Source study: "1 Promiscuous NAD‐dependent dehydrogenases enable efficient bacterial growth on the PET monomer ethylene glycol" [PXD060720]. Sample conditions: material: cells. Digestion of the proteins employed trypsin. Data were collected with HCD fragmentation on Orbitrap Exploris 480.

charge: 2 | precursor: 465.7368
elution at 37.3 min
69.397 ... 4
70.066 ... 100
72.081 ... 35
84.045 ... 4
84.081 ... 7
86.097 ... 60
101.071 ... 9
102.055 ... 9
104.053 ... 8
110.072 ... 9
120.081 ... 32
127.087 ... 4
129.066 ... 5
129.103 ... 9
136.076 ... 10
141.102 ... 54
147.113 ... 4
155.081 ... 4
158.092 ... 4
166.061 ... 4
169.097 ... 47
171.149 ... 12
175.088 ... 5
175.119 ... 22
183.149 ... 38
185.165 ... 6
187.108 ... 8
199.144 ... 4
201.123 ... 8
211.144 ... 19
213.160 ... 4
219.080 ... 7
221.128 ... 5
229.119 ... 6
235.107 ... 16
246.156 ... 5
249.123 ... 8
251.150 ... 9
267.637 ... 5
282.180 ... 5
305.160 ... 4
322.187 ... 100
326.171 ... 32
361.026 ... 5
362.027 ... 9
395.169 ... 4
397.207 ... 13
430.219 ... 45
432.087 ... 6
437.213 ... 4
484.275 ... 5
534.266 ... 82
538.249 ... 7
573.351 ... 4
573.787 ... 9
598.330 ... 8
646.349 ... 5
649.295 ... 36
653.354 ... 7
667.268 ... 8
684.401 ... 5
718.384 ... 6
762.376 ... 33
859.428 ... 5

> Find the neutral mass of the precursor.
That works out to 929.459 Da: (m/z − 1.00728) × 2.

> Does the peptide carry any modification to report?
No.

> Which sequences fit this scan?
APLDPDFR
Probability: 0.99

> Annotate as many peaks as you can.
y1 = 175.12, y2 = 322.19, y3 = 437.21, y4 = 534.27, y4++ = 267.64, y5 = 649.30, y6 = 762.38, y7 = 859.43, y7++ = 430.22, b2 = 169.10, b3 = 282.18, b4 = 397.21, y1-NH3 = 158.09, y2-NH3 = 305.16, a2 = 141.10, int. PL-CO = 183.15, int. LD-CO = 201.12, int. PL = 211.14, int. LD = 229.12, int. PLD = 326.17, int. PLDPD = 538.25, imm. P = 70.07, imm. L/I = 86.10, imm. F = 120.08

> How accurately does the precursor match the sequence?
Theory gives m/z 465.7376; the error is then -1.8 ppm.